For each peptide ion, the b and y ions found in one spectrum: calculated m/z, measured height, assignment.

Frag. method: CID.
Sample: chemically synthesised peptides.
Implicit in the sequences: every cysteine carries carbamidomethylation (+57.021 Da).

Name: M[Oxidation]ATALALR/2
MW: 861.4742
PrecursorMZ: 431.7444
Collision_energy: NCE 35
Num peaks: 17
175.119 10 y1
219.080 76 b2
236.666 1 y4^2
272.184 1 y5^2
288.203 16 y2
320.127 20 b3
322.708 1 y6^2
358.227 1 y7^2
359.240 45 y3
391.165 15 b4
472.324 35 y4
504.249 15 b5
543.361 68 y5
575.286 6 b6
644.409 100 y6
688.370 6 b7
715.446 9 y7

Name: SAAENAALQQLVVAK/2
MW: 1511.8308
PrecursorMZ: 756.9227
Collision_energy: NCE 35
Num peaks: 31
218.150 7 y2
230.114 1 b3
317.218 52 y3
359.156 5 b4
393.248 1 y7^2
416.287 37 y4
473.199 6 b5
485.308 1 y9^2
520.827 1 y10^2
529.371 19 y5
544.236 22 b6
577.848 3 y11^2
615.273 13 b7
642.370 6 y12^2
657.429 32 y6
677.888 15 y13^2
713.407 1 y14^2
728.357 20 b8
785.488 66 y7
856.416 15 b9
898.572 67 y8
969.609 100 y9
984.474 12 b10
1040.646 28 y10
1097.559 38 b11
1154.689 25 y11
1196.627 74 b12
1283.732 2 y12
1295.695 43 b13
1354.769 1 y13
1366.733 25 b14

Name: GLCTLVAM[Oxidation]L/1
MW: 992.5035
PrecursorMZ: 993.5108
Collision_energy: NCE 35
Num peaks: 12
279.137 1 y2
331.143 2 b3
350.174 4 y3
432.191 1 b4
449.243 8 y4
545.275 14 b5
562.327 6 y5
644.344 54 b6
663.375 8 y6
715.381 40 b7
823.405 10 y7
862.416 100 b8

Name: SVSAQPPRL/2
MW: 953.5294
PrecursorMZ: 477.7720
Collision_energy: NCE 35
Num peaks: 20
132.102 1 y1
187.108 27 b2
241.658 1 y4^2
274.140 11 b3
288.203 11 y2
305.687 7 y5^2
341.206 1 y6^2
345.177 16 b4
384.722 41 y7^2
385.256 41 y3
412.225 9 b8^2
434.256 2 y8^2
473.235 1 b5
482.309 63 y4
570.288 2 b6
610.367 30 y5
667.341 1 b7
681.404 10 y6
768.436 100 y7
823.442 1 b8

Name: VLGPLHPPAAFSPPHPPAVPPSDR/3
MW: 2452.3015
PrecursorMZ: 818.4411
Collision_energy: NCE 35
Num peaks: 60
270.181 1 b3
286.145 1 y5^2
290.146 1 y2
309.192 1 b6^2
367.234 1 b4
371.198 2 y7^2
377.178 2 y3
406.245 2 b8^2
419.725 6 y8^2
468.251 54 y9^2
474.231 3 y4
477.282 1 b10^2
480.318 3 b5
536.780 10 y10^2
550.816 1 b11^2
571.283 48 y5
585.307 4 y11^2
594.332 2 b12^2
617.377 82 b6
633.833 62 y12^2
642.859 3 b13^2
670.352 6 y6
677.349 9 y13^2
691.385 3 b14^2
714.430 5 b7
741.389 10 y7
750.883 12 y14^2
759.914 74 b15^2
786.402 11 y15^2
808.441 14 b16^2
811.482 1 b8
821.920 1 y16^2
838.442 28 y8
856.967 1 b17^2
870.447 22 y17^2
882.520 3 b9
892.486 3 b18^2
935.495 100 y9
942.020 32 b19^2
953.557 5 b10
987.503 24 y19^2
1044.045 2 y20^2
1072.553 10 y10
1082.589 1 b22^2
1092.571 3 y21^2
1100.625 10 b11
1121.082 11 y22^2
1169.606 24 y11
1177.624 3 y23^2
1187.657 28 b12
1266.659 17 y12
1284.710 1 b13
1353.691 2 y13
1381.763 1 b14
1500.759 1 y14
1518.822 27 b15
1642.834 1 y16
1712.927 1 b17
1739.886 1 y17
1883.033 1 b19

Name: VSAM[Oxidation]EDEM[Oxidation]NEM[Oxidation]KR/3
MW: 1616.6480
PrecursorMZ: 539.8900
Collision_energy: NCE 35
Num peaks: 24
175.119 1 y1
187.108 3 b2
225.628 1 y3^2
258.145 1 b3
290.150 1 y4^2
303.214 1 y2
347.171 1 y5^2
405.180 1 b4
420.689 3 y6^2
485.210 8 y7^2
607.245 13 y9^2
649.250 5 b6
680.763 23 y10^2
693.335 1 y5
716.281 100 y11^2
722.275 1 b12^2
759.797 79 y12^2
778.292 1 b7
840.370 1 y6
925.328 1 b8
969.413 1 y7
1039.371 1 b9
1084.440 1 y8
1168.413 1 b10

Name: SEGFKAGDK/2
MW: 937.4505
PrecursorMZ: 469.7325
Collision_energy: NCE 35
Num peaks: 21
147.113 6 y1
195.603 1 y4^2
217.082 28 b2
262.140 2 y2
274.103 9 b3
275.137 2 b5^2
319.161 6 y3
333.184 3 y6^2
339.166 1 b7^2
361.695 73 y7^2
390.198 16 y4
421.172 17 b4
426.217 11 y8^2
518.293 18 y5
549.267 3 b5
620.304 4 b6
665.362 11 y6
677.325 2 b7
722.383 100 y7
792.352 27 b8
851.426 1 y8

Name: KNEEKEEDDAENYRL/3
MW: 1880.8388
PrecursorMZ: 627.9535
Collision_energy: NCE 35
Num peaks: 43
226.137 2 y3^2
243.145 1 b2
251.119 1 b4^2
283.158 1 y4^2
288.203 3 y2
315.166 1 b5^2
347.680 1 y5^2
372.188 3 b3
379.688 1 b6^2
383.198 1 y6^2
440.712 1 y7^2
444.209 4 b7^2
451.266 9 y3
498.225 1 y8^2
501.722 17 b8^2
559.236 14 b9^2
562.746 1 y9^2
565.309 28 y4
594.754 4 b10^2
629.325 1 b5
659.276 5 b11^2
691.315 7 y11^2
694.352 27 y5
716.297 2 b12^2
755.836 11 y12^2
758.368 2 b6
765.389 29 y6
797.829 2 b13^2
820.358 14 y13^2
877.379 100 y14^2
880.416 22 y7
887.411 2 b7
995.443 9 y8
1002.437 2 b8
1117.464 1 b9
1124.485 4 y9
1188.501 1 b10
1253.528 3 y10
1317.544 1 b11
1381.623 1 y11
1431.587 1 b12
1510.666 1 y12
1639.708 1 y13

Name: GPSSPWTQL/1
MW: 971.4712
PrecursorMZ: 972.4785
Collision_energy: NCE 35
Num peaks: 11
329.146 1 b4
361.208 5 y3
426.198 1 b5
547.287 3 y4
612.278 9 b6
644.340 100 y5
713.325 19 b7
731.372 21 y6
818.404 1 y7
841.384 30 b8
915.457 2 y8

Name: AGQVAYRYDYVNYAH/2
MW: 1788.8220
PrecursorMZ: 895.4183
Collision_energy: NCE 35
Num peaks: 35
257.124 1 b3
356.193 2 b4
390.177 10 y3
427.230 2 b5
441.193 1 y7^2
504.220 19 y4
512.746 2 b9^2
590.293 2 b6
594.278 8 b10^2
600.775 1 y9^2
603.289 9 y5
643.812 5 b11^2
682.307 2 y10^2
700.833 17 b12^2
717.826 5 y11^2
746.394 13 b7
766.352 49 y6
767.360 27 y12^2
782.365 28 b13^2
817.884 11 b14^2
831.389 4 y13^2
859.900 3 y14^2
881.379 4 y7
909.458 6 b8
1024.485 84 b9
1044.442 5 y8
1187.548 23 b10
1200.543 6 y9
1286.616 52 b11
1363.607 6 y10
1400.659 27 b12
1434.644 5 y11
1533.712 1 y12
1563.723 35 b13
1634.760 100 b14

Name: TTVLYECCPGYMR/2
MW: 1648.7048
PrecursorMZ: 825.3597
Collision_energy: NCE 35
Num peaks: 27
302.171 4 b3
306.159 10 y2
392.167 3 y6^2
415.255 8 b4
469.223 16 y3
472.183 1 y7^2
526.244 6 y4
536.704 1 y8^2
578.318 8 b5
618.236 3 y9^2
623.297 100 y5
674.778 13 y10^2
707.361 7 b6
724.312 29 y11^2
774.836 7 y12^2
783.328 19 y6
867.392 8 b7
943.358 43 y7
1027.422 43 b8
1072.401 43 y8
1124.475 1 b9
1181.497 8 b10
1235.464 41 y9
1344.560 17 b11
1348.548 13 y10
1447.617 1 y11
1475.600 9 b12